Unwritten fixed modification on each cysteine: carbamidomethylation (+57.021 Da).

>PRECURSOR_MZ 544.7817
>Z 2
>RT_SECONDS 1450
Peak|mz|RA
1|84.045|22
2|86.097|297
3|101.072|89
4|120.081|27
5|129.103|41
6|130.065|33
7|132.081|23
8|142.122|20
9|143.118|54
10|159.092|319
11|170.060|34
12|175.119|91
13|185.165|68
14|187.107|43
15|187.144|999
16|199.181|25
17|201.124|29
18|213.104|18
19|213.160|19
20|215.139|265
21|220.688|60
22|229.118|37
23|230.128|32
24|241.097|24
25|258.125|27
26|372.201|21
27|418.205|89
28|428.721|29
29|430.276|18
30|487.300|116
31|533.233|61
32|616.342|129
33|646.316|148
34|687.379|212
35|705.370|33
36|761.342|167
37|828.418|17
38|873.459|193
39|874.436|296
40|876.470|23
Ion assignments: 175.12 y1 +R | 418.21 y3 +NT(fo) | 533.23 y4 +D | 646.32 y5 +I | 761.34 y6 +D | 215.14 b2 +TL | 187.14 a2 | 201.12 int(LD-CO) | 229.12 int(LD) | 86.10 Imm-L/I
First choice: TLLDIDNT(fo)R
Estimated confidence: fairly high
Modified residues: formylation on T8; Monoisotopic mass: 1087.5510 Da; Precursor mass error: -1.9 ppm; Explained intensity: 51%; Backbone bonds with an ion: 6 of 8; From protein: Keratin, type I cytoskeletal 9 (KRT9, P35527); Precursor neutral mass: 1087.549 Da

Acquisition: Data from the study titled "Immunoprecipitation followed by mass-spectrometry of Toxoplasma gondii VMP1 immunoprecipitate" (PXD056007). Sample: Toxoplasma gondii RH. Sample details: strain: RH TIR1; material: tachyzoites grown in human foreskin fibroblasts; genotype: VMP1 auxin-inducible degron, HA-tagged; treatment: no auxin (IAA); time: 48 h post-infection; extract: anti-HA immunoprecipitate. Protease for the digest: trypsin. Measured on Q Exactive HF (HCD).